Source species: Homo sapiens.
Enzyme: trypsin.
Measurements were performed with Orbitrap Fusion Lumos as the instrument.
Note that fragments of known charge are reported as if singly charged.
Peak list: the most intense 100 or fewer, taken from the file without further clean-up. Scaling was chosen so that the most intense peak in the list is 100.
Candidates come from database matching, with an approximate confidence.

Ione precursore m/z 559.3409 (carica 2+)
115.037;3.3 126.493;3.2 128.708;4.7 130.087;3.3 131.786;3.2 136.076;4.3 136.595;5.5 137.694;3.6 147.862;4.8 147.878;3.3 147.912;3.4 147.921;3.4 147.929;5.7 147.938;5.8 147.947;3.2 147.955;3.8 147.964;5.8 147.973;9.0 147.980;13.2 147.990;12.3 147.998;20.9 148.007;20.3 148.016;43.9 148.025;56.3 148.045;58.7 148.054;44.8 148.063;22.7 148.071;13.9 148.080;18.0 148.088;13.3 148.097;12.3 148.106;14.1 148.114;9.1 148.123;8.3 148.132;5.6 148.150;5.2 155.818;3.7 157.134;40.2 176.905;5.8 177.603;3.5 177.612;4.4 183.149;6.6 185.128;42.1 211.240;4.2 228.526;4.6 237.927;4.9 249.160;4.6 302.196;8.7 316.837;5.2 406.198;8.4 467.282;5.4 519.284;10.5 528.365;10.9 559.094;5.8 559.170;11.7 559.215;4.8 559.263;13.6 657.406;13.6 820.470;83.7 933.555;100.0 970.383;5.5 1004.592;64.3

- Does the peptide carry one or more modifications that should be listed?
  Yes, the peptide bears a heavy SILAC label on K9.

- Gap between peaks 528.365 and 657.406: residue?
  It works out to 129.041, which fits glutamate (E) (residue mass 129.043).

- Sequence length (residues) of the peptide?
  Length: 9 residues.

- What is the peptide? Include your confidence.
  IAIYELLFK[Label:13C(6)15N(2)] [99%]

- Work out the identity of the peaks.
    136.076 imm. Y
  157.134 a2
  185.128 b2
  302.196 y2
  406.198 internal IYE
  467.282 y7 2+
  519.284 internal IYEL
  528.365 y4
  657.406 y5
  820.470 y6
  933.555 y7
  1004.592 y8

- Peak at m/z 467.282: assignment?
  The peak at m/z 467.282 is the ion y7 2+, which here means the last 7 residues (IYELLFK), charge 2+.

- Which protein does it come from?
  Small ribosomal subunit protein eS10 (RPS10, P46783), residues 9 to 17.

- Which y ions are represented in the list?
  y2, y4, y5, y6, y7 and y8.

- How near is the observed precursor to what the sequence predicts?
  The computed m/z is 559.3410; the error is therefore -0.2 ppm.